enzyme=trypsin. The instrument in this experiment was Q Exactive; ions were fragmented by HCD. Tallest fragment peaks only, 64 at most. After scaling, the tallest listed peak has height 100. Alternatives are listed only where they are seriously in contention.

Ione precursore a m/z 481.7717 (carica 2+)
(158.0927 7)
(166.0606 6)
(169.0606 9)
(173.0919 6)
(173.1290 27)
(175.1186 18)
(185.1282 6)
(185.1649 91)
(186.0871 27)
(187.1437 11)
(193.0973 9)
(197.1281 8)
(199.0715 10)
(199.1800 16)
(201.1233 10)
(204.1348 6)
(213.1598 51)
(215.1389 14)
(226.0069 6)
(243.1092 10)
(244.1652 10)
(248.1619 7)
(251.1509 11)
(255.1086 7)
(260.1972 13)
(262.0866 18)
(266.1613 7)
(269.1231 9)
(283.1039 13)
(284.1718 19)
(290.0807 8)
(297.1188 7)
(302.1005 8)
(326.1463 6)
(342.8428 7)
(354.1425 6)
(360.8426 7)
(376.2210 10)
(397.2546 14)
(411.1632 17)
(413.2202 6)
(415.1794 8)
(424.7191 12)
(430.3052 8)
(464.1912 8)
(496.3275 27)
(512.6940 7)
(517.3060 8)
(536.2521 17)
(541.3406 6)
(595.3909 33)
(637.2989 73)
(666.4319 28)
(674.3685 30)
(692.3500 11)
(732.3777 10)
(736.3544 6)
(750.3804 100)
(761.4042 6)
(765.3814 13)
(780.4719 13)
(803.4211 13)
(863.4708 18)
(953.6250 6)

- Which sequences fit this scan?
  {"VLITC(cam)GATK": 0.99}

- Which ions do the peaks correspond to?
  750.38 [y7], 185.16 [a2], 637.30 [y6], 213.16 [b2], 863.47 [y8], 536.25 [y5], 376.22 [y4], 732.38 [y7-H2O], 248.16 [y2]

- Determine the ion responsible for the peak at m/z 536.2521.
  That peak, m/z 536.2521, is y5: the last 5 residues (CGATK), charge 1+.

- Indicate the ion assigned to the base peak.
  The peak at m/z 750.3804 comes from y7, that is, the last 7 residues (ITCGATK), charge 1+.

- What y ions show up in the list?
  y2, y4, y5, y6, y7 and y8.

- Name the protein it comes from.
  Coenzyme A biosynthesis bifunctional protein CoaBC (dfp, O66997), residues 183 to 191.